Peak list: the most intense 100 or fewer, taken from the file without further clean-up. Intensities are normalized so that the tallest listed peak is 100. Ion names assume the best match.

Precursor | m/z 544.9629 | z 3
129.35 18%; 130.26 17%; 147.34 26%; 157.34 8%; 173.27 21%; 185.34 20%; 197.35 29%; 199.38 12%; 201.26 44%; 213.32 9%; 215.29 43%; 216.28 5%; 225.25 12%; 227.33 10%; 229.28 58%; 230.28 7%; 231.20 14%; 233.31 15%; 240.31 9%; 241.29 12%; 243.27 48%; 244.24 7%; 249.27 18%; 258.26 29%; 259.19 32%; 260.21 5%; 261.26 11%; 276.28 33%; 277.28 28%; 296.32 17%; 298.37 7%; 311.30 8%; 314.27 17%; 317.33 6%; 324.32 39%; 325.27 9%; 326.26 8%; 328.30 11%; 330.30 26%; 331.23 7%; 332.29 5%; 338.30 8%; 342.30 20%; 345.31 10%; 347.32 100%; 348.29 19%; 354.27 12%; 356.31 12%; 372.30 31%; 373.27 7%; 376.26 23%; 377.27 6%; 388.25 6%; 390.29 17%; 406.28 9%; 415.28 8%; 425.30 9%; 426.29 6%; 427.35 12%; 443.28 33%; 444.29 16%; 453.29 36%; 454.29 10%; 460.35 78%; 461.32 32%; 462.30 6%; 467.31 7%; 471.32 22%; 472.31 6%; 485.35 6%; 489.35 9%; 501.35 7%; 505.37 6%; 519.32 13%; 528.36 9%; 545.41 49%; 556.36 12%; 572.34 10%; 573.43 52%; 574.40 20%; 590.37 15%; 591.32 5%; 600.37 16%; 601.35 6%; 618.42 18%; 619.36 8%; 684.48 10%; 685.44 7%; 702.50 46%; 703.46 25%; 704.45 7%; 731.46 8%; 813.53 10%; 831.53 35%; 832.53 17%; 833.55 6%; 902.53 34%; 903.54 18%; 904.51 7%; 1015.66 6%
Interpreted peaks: 147.34 [y1] | 276.28 [y2] | 347.32 [y3] | 460.35 [y4] | 573.43 [y5] | 702.50 [y6] | 831.53 [y7] | 902.53 [y8] | 1015.66 [y9] | 243.27 [b2] | 342.30 [b3] | 471.32 [b4] | 618.42 [b5] | 731.46 [b6] | 258.26 [y2-H2O] | 259.19 [y2-NH3] | 330.30 [y3-NH3] | 684.48 [y6-H2O] | 225.25 [b2-H2O] | 324.32 [b3-H2O] | 453.29 [b4-H2O] | 600.37 [b5-H2O] | 215.29 [a2] | 314.27 [a3] | 590.37 [a5] | 454.29 [b4-H2O 13C] | 461.32 [y4 13C] | 472.31 [b4 13C] | 574.40 [y5 13C] | 601.35 [b5-H2O 13C] | 619.36 [b5 13C] | 703.46 [y6 13C] | 832.53 [y7 13C] | 903.54 [y8 13C]
Top candidate: ELVEFLAEEIIAEK (99%)
Formula: C75H121N15O25 | Precursor mass error: +0.7 ppm | Explained intensity: 52% | Cleavages seen: 12 of 13 | Protein: Complement component 1 Q subcomponent-binding protein, mitochondrial (413762, A0A7M7R724) | Position in protein: 74-87 | Organism: Apis mellifera | Order not fixed by the main ion series: E1-L2

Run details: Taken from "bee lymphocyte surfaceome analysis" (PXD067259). The specimen is from Apis mellifera. Recorded for this sample: material: hemocytes; extract: cell-surface tryptic shaving peptides. Cleaved with trypsin. Peptides were fragmented with HCD and the spectra were recorded on Orbitrap Exploris 240. Expect fragment mass errors of up to 0.5 m/z.